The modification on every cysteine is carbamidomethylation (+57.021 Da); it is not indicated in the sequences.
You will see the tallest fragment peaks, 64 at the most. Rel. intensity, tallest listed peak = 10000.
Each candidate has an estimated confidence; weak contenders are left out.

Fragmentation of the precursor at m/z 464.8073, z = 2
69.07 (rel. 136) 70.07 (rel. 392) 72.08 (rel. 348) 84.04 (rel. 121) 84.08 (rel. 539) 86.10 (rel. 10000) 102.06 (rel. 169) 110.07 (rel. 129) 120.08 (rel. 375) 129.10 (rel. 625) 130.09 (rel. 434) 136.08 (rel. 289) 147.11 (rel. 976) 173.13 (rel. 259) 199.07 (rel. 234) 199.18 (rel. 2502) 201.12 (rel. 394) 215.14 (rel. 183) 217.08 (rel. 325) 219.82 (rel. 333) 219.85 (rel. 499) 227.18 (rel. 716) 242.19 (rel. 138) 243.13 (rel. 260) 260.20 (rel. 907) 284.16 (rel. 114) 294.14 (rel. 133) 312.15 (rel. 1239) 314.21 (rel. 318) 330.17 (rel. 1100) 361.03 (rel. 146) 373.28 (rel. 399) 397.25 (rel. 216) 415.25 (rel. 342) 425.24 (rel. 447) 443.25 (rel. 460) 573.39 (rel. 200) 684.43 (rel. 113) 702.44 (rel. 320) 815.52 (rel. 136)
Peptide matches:
* LLESIILK | 99%
Modifications: none
Elemental formula: C44H81N9O12
Calculated mass: 927.6005 Da
Intensity explained: 88%
Cleavages seen: 7 of 7
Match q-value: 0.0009
Protein match: High molecular weight rhoptry protein 2 (RhopH2, C0H571)
Taxon: Plasmodium falciparum
Labelled peaks:
y1	147.11
y2	260.20
y3	373.28
y5	573.39
y6	702.44
y7	815.52
b2	227.18
b4	443.25
y1-18	129.10
y1-17	130.09
y2-18	242.19
y6-18	684.43
b4-18	425.24
a2	199.18
a4	415.25
internal SI-28	173.13
internal ES-18	199.07
internal SI	201.12
internal LE-28	215.14
internal ES	217.08
internal LE	243.13
internal LES-18	312.15
internal SII	314.21
internal LES	330.17
E-18 immonium	84.04
K-17 immonium	84.08
L/I immonium	86.10
E immonium	102.06

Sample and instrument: Sample organism: Plasmodium falciparum 3D7. Sample details: genotype: episomal PfRbx1-myc expression; treatment: Myc-Trap immunoprecipitation; extract: anti-Myc immunoprecipitate eluate. Cleavage enzyme: trypsin. Instrument: Q Exactive HF, HCD.